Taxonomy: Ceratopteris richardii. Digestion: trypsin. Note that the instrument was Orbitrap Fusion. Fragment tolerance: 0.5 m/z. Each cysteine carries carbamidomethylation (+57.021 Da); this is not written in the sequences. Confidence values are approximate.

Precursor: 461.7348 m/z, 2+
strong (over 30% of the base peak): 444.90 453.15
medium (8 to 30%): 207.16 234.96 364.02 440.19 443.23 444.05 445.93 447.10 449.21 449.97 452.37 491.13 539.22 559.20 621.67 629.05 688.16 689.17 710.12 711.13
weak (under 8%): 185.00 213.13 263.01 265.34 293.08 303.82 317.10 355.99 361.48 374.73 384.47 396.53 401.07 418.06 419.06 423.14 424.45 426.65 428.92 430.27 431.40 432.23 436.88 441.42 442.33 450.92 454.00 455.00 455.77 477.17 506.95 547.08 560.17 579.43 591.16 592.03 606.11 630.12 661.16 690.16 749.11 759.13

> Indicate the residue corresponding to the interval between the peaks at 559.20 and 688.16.
Observed difference: 128.96. Matching residue: glutamate (E). Residue mass: 129.04.

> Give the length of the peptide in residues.
8 amino acid residues.

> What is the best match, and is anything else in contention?
YAELEAAR
Posterior probability: 0.99

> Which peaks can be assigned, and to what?
234.96 b2, 317.10 y3, 364.02 b3, 477.17 b4, 559.20 y5, 560.17 y5 13C, 606.11 b5, 688.16 y6, 689.17 y6 13C

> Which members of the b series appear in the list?
b2, b3, b4 and b5.

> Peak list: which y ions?
y3, y5 and y6.

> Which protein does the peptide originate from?
C2 domain-containing protein (KP509_11G063500, A0A8T2TQ25), residues 300 to 307.